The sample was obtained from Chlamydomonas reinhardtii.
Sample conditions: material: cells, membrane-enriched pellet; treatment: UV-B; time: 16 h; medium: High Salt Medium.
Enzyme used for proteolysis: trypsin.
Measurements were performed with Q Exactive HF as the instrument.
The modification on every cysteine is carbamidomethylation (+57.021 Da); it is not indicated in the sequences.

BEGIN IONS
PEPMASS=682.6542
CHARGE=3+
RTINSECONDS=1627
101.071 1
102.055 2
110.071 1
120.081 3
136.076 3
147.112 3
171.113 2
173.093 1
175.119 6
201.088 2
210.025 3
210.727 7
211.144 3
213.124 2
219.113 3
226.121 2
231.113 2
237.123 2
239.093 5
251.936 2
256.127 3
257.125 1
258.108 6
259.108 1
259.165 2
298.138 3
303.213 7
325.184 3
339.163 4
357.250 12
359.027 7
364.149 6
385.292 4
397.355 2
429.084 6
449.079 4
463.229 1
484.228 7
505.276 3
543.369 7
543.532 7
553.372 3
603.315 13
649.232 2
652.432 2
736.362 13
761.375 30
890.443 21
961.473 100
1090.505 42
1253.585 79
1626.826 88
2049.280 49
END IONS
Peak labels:
immonium E: 102.055
immonium F: 120.081
immonium Y: 136.076
internal AT: 173.093
y1: 175.119
internal EA: 201.088
internal FA: 219.113
internal AAGG: 257.125
b3-H2O: 298.138
y2: 303.213
internal SEF: 364.149
y6: 603.315
y8: 761.375
y9: 890.443
y10: 961.473
y11: 1090.505
y12: 1253.585
Sequence: VSEFASATYEAESAAGGDKR (very likely, 90%)
Modified residues: none; Chemical formula: C86H132N24O34; Intensity explained: 54%; Bond coverage: 8 of 19; From protein: ERD4-related membrane protein (CHLRE_08g360600v5, A0A2K3DGI6); Residues: 500-519; Neutral mass: 2044.941 Da; Order not shown by the fragments: V1-T8, S13-A14, A15-D18